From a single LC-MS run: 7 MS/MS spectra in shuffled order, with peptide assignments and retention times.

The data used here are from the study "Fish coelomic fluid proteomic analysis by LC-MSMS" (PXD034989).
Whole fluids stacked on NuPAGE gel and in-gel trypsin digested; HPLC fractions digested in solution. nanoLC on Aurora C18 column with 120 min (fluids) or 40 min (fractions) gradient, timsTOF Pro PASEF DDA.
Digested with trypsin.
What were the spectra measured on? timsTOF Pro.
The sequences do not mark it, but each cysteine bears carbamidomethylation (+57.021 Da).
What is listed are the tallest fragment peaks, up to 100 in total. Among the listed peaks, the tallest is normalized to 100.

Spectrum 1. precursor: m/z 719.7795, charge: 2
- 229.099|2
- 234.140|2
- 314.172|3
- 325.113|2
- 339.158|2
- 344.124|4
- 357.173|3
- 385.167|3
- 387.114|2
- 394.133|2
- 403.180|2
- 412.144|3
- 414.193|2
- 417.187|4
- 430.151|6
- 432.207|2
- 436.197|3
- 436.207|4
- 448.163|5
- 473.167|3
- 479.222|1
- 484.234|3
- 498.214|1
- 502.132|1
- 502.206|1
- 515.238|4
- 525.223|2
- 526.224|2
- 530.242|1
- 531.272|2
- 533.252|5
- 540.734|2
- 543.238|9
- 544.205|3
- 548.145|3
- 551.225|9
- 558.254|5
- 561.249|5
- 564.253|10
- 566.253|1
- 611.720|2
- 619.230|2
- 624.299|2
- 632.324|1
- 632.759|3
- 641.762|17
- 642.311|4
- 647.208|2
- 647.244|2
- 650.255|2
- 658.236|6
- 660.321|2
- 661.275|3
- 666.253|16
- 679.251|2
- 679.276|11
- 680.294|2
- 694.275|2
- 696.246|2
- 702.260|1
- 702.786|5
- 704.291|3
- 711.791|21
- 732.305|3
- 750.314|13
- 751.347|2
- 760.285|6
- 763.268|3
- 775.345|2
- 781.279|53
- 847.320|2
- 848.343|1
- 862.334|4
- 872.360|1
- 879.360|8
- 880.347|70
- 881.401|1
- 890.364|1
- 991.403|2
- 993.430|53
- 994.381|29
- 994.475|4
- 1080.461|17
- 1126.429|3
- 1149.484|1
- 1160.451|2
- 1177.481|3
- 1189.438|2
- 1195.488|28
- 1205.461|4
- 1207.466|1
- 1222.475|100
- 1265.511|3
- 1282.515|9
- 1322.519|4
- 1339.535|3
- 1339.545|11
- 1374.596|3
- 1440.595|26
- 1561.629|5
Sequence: SEPMDEADTCQR (secure)
Peaks accounted for: 344.124 (internal-PMD), 473.167 (internal-EPMD), 544.205 (internal-PMDEA), 564.253 (y4), 661.275 (y5-H2O), 679.276 (y5), 732.305 (y6-H2O), 750.314 (y6), 760.285 (b7), 862.334 (y7-NH3), 879.360 (y7), 994.381 (y8), 1205.461 (y10-NH3), 1222.475 (y10)
RT (min): 16.4

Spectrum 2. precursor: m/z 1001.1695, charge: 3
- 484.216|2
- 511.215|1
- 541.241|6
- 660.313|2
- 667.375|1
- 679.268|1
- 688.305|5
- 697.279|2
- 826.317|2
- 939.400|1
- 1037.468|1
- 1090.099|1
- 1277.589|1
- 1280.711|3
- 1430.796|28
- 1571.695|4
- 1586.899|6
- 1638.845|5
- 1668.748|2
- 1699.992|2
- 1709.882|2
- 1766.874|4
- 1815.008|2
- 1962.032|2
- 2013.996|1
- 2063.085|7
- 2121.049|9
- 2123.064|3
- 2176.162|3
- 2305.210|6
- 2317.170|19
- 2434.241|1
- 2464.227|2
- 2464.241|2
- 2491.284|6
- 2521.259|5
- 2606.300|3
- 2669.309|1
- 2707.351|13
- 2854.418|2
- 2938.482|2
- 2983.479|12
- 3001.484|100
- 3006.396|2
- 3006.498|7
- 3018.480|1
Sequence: FFTDGEELTM[Oxidation]DLRPPPPGPLSEILWK (secure)
Peaks accounted for: 511.215 (b4), 667.375 (y12(2+)), 679.268 (b6-H2O), 697.279 (b6), 826.317 (b7), 939.400 (b8), 1430.796 (y13), 1571.695 (b13), 1586.899 (y14), 1668.748 (b14), 1699.992 (y15), 1815.008 (y16), 1962.032 (y17), 2063.085 (y18), 2176.162 (y19), 2305.210 (y20), 2434.241 (y21), 2491.284 (y22), 2606.300 (y23), 2669.309 (b24), 2707.351 (y24), 2854.418 (y25), 3001.484 (p)
RT (min): 94.6

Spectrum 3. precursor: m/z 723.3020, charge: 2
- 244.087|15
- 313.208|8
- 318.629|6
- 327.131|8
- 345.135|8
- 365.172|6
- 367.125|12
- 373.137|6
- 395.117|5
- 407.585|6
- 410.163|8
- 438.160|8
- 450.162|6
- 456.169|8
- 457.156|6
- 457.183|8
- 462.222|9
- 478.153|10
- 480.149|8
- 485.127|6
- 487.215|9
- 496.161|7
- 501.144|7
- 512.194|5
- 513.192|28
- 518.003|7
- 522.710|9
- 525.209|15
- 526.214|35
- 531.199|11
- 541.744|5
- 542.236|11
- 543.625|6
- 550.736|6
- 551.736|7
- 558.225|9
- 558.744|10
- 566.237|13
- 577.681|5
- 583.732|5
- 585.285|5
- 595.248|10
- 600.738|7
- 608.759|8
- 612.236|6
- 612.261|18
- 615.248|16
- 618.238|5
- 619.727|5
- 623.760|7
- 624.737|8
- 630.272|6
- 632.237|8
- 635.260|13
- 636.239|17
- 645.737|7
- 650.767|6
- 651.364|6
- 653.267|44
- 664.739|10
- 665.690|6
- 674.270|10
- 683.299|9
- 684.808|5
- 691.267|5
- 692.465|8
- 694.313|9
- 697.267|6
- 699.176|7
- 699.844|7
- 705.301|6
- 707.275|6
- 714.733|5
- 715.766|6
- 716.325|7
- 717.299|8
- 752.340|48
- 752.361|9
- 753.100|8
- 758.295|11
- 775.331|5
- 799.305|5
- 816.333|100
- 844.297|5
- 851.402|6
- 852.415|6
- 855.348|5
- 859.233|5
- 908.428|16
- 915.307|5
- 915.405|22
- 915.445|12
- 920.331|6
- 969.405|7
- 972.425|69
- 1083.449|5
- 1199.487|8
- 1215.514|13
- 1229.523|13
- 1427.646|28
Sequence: ETDQGVYQCM[Oxidation]AK (secure)
Peaks accounted for: 456.169 (b4-H2O), 457.156 (b4-NH3), 513.192 (b5-H2O), 525.209 (y4), 531.199 (b5), 542.236 (y9-NH3(2+)), 550.736 (y9(2+)), 612.261 (b6-H2O), 630.272 (b6), 636.239 (y5-NH3), 653.267 (y5), 752.340 (y6-CH4SO), 775.331 (b7-H2O), 799.305 (y6-NH3), 816.333 (y6), 851.402 (y7-CH4SO), 908.428 (y8-CH4SO), 915.405 (y7), 972.425 (y8), 1083.449 (y9-NH3), 1215.514 (y10)
RT (min): 12.3

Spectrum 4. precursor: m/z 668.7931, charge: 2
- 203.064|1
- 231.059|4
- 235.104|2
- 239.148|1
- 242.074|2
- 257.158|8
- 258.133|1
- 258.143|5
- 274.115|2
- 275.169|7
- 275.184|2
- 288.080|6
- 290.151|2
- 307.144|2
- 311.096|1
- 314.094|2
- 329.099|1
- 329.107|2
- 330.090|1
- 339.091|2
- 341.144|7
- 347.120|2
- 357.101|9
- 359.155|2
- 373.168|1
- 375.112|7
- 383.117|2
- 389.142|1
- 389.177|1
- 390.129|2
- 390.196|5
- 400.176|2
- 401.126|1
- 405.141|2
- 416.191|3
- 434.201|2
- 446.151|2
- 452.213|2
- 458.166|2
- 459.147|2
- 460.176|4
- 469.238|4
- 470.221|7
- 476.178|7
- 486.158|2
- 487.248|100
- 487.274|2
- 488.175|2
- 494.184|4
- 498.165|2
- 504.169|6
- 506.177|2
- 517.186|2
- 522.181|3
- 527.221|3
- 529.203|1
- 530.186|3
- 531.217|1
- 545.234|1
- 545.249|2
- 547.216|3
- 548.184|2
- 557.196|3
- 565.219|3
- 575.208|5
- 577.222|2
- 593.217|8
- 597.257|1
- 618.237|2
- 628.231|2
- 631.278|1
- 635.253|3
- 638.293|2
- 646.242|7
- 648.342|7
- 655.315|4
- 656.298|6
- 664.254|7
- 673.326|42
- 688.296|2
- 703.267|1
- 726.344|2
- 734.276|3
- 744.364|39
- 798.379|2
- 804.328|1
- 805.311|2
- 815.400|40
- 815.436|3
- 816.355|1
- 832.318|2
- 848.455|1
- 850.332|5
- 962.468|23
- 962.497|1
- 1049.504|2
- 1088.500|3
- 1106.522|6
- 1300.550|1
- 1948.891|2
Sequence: DDGSFAAWPDQK (secure)
Peaks accounted for: 203.064 (a2), 231.059 (b2), 235.104 (internal-SF), 257.158 (y2-H2O), 258.143 (y2-NH3), 275.169 (y2), 288.080 (b3), 341.144 (internal-PDQ), 347.120 (a4), 357.101 (b4-H2O), 373.168 (y3-NH3), 375.112 (b4), 390.196 (y3), 469.238 (y4-H2O), 470.221 (y4-NH3), 487.248 (y4), 494.184 (a5), 504.169 (b5-H2O), 522.181 (b5), 527.221 (internal-WPDQ), 545.249 (y10-NH3(2+)), 565.219 (a6), 575.208 (b6-H2O), 593.217 (b6), 646.242 (b7-H2O), 655.315 (y5-H2O), 656.298 (y5-NH3), 664.254 (b7), 673.326 (y5), 744.364 (y6), 798.379 (y7-NH3), 815.400 (y7), 832.318 (b8-H2O), 850.332 (b8), 962.468 (y8), 1049.504 (y9), 1088.500 (y10-H2O), 1106.522 (y10)
RT (min): 49.8

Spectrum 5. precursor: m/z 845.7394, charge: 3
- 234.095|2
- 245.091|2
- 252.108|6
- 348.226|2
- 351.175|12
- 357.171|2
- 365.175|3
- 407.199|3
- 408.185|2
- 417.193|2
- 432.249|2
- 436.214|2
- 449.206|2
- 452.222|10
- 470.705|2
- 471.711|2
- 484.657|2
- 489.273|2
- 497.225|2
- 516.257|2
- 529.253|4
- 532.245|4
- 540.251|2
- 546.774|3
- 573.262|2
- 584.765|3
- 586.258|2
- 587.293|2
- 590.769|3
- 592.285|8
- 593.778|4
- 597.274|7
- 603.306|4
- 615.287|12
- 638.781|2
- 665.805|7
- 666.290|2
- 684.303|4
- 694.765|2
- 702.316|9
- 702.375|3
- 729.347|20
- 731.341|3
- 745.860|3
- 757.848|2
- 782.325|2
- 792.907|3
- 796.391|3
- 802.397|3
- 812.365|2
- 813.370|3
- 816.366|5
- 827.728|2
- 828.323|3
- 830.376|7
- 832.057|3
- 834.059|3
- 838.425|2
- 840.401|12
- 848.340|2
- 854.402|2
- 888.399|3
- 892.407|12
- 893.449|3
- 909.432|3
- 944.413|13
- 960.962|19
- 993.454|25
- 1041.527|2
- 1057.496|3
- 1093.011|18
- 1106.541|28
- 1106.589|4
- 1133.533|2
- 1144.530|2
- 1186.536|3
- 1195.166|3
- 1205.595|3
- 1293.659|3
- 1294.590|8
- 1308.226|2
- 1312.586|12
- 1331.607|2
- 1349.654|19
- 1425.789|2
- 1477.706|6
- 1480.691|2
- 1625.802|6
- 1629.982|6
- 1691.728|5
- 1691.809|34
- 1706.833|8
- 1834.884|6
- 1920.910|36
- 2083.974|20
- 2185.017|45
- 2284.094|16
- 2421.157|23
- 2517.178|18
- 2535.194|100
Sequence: GGHVTYSQGGLEGSVLTYHCSLGR (secure)
Peaks accounted for: 234.095 (b3-H2O), 252.108 (b3), 351.175 (b4), 365.175 (y6(2+)), 432.249 (y4), 452.222 (b5), 497.225 (y8(2+)), 529.253 (b11(2+)), 584.765 (b12-H2O(2+)), 587.293 (a6), 592.285 (y5), 593.778 (b12(2+)), 597.274 (b6-H2O), 603.306 (y10(2+)), 615.287 (b6), 665.805 (b14(2+)), 684.303 (b7-H2O), 702.316 (b7), 729.347 (y6), 731.341 (y13-NH3(2+)), 796.391 (y14(2+)), 812.365 (b8-H2O), 830.376 (b8), 892.407 (y7), 944.413 (b10), 960.962 (y18(2+)), 993.454 (y8), 1057.496 (b11), 1093.011 (y20(2+)), 1106.541 (y9), 1133.533 (y21-H2O(2+)), 1186.536 (b12), 1205.595 (y10), 1312.586 (b14-H2O), 1349.654 (y12), 1625.802 (b17-H2O), 1920.910 (y18), 2083.974 (y19), 2185.017 (y20), 2284.094 (y21), 2421.157 (y22), 2535.194 (p)
RT (min): 51.3

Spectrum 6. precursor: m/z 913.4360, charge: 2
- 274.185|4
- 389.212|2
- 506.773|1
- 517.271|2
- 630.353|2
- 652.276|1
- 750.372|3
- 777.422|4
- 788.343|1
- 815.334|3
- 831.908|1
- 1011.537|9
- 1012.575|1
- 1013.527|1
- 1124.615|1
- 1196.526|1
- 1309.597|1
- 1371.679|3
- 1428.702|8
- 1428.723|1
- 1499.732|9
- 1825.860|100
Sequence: YYAGSCLPHFIQDVR (secure)
Peaks accounted for: 274.185 (y2), 389.212 (y3), 517.271 (y4), 630.353 (y5), 750.372 (y13(2+)), 777.422 (y6), 815.334 (b7), 831.908 (y14(2+)), 1011.537 (y8), 1124.615 (y9), 1309.597 (b11), 1371.679 (y11), 1428.702 (y12), 1499.732 (y13), 1825.860 (p)
RT (min): 63.2

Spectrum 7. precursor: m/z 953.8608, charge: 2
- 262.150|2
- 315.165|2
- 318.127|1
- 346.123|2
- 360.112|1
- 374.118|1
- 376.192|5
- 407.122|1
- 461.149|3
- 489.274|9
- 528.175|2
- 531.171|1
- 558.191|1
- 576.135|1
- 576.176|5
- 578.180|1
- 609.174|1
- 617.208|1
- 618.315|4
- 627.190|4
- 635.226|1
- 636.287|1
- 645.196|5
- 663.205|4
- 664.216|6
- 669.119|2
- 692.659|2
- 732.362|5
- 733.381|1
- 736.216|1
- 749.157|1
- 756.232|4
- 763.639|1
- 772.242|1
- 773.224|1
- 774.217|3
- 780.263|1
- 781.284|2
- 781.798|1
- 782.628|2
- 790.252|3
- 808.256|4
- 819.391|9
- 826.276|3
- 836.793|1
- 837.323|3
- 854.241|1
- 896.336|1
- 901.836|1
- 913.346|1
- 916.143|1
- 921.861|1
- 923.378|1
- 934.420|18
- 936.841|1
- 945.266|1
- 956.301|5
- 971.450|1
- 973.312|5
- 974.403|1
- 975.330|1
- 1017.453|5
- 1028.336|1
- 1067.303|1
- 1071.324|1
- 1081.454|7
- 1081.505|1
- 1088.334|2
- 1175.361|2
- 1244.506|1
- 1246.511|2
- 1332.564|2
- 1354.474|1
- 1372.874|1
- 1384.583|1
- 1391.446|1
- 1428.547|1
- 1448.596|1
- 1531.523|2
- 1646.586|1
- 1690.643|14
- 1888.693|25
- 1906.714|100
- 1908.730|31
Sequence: SEEDDSYM[Oxidation]DSNEINSR (secure)
Peaks accounted for: 262.150 (y2), 315.165 (internal-INS), 318.127 (a3), 346.123 (b3), 374.118 (internal-EED), 376.192 (y3), 461.149 (b4), 489.274 (y4), 576.176 (b5), 618.315 (y5), 645.196 (b6-H2O), 663.205 (b6), 732.362 (y6), 808.256 (b7-H2O), 819.391 (y7), 826.276 (b7), 901.836 (y15-NH3(2+)), 921.861 (p-CH4SO(2+)), 934.420 (y8), 973.312 (b8), 1017.453 (y9-CH4SO), 1081.454 (y9), 1088.334 (b9), 1175.361 (b10), 1244.506 (y10), 1531.523 (b13), 1690.643 (y14), 1906.714 (p)
RT (min): 23.4